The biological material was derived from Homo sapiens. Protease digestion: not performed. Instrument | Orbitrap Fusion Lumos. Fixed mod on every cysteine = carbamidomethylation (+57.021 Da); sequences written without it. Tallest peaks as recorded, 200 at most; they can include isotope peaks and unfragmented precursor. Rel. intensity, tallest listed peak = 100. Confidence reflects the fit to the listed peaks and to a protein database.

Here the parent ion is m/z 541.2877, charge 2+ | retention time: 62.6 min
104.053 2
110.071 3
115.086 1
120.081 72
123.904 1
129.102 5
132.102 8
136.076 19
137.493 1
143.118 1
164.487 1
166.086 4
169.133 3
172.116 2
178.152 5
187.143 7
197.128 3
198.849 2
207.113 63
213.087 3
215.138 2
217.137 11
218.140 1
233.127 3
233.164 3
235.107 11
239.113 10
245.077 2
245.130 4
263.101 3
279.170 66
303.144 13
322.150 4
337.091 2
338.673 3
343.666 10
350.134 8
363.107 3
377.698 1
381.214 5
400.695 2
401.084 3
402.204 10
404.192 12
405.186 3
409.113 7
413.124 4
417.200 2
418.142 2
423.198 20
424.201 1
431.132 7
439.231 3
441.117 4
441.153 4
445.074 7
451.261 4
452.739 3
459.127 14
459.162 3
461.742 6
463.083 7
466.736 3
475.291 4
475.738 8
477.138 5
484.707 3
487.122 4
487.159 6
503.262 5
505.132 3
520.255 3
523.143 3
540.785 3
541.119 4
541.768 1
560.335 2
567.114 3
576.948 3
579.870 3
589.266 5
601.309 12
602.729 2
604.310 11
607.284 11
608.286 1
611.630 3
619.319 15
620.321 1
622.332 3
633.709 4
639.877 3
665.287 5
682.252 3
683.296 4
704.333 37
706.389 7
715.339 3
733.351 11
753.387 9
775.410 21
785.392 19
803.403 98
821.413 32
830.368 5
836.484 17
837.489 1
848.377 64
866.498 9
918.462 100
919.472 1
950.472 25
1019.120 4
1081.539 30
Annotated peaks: y(1) +L (132.10), y(2) +F (279.17), y(4) +PV (475.29), b(3) +SPH (322.15), b(4) +T (423.20), b(5) +P (520.26), b(6) +S (607.28), b(7) +P (704.33), b(8) +V (803.40), b(8) 2+ (402.20), b(9) +F (950.47), b(9) 2+ (475.74), b(4)-H2O (405.19), b(6)-H2O (589.27), b(7)-H2O 2+ (343.67), b(8)-H2O (785.39), b(9)-H2O 2+ (466.74), a(8) (775.41), int. PSPV (381.21), H immonium (110.07), F immonium (120.08), b(4) 13C (424.20), b(6) 13C (608.29)
Candidate sequences:
  SPHTPSPVFL - 99%
Precursor error: +0.4 ppm
Matched intensity: 38%
Bond coverage: 7 of 9
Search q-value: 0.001
Source protein: T-cell surface glycoprotein CD1e, membrane-associated (CD1E, P15812)
Position in protein: 340-349
Measured neutral mass: 1080.561 Da
Residues the ladder does not order: S1-H3
Probable co-eluting peptide: SFDETVTHF (2+), giving y(1) (166.09), b(2) (235.11), y(2) (303.14), b(3) (350.13), y(3) (404.19), y(4) (503.26), y(5) (604.31), y(6) (733.35), y(7) (848.38)